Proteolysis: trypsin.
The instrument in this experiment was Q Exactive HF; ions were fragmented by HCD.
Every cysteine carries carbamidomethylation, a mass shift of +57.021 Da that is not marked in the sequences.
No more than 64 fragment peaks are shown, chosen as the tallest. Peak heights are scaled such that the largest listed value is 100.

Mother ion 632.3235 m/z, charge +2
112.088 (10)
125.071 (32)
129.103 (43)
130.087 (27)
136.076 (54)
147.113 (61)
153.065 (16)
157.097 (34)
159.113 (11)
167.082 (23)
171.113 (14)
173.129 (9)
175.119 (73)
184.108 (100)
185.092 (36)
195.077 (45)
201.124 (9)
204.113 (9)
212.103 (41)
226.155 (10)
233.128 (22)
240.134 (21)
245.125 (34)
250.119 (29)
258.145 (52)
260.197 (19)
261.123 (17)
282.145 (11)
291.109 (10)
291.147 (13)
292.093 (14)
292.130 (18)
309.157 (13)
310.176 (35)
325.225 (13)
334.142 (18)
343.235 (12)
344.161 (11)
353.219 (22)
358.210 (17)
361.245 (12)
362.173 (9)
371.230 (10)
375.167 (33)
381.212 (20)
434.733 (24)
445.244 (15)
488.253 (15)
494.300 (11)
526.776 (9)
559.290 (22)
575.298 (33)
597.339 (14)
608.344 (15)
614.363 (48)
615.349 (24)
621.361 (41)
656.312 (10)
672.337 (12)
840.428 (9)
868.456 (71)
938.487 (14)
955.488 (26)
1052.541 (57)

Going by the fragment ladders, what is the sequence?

Charge 2+ and m/z 632.3235 put the neutral mass of the precursor at 1262.632 Da.

y ladder from the C-terminus, baseline water + proton = 19.018:
y1 147.113: +128.095 = K
y2 310.176: +163.063 = Y
y3 381.212: +71.036 = A
y4 494.300: +113.088 = L/I
y5 608.344: +114.044 = N
y7 868.456: +260.112 = possibly L/I + M(+15.99), or P + Y
y8 955.488: +87.032 = S
y9 1052.541: +97.053 = P
Gap from the last y ion to MH+: 211.10 = possibly N + P

Here is the b series, read from the N-terminus and starting from a proton (1.007):
b2 212.103: +211.096 = possibly N + P
b3 309.157: +97.054 = P
b? 656.312: +347.155 = residues not identified by this step

Reading, N- to C-terminus: [211.096 Da]PS[260.112 Da]NLAYK (unresolved stretches are given as masses). Read L as L or I.

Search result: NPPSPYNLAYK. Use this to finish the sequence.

NP accounts for the 211.096 gap (calc. 211.096).
PY accounts for the 260.112 gap (calc. 260.116).
Peptide mass: 1262.630 Da (calculated).

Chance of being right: 99%
Interpreted peaks:
a2	184.108
y7	868.456
y1	147.113
y9	1052.541
imm Y	136.076
b2-NH3	195.077
y1-H2O	129.103
b2	212.103
internal-PS	185.092
y2	310.176
internal-PS-CO	157.097
internal-PYN	375.167
y10++	575.298
y1-NH3	130.087
y8	955.488
y7++	434.733
internal-PS-H2O	167.082
internal-PYNLA	559.290
internal-PY-CO	233.128
y3	381.212
b3-NH3	292.130
internal-PY	261.123
internal-PYNL	488.253
y5	608.344
b3	309.157
b3-H2O	291.147
internal-PSPYNL	672.337
internal-PPS	282.145
y4	494.300
b6	656.312
y9++	526.776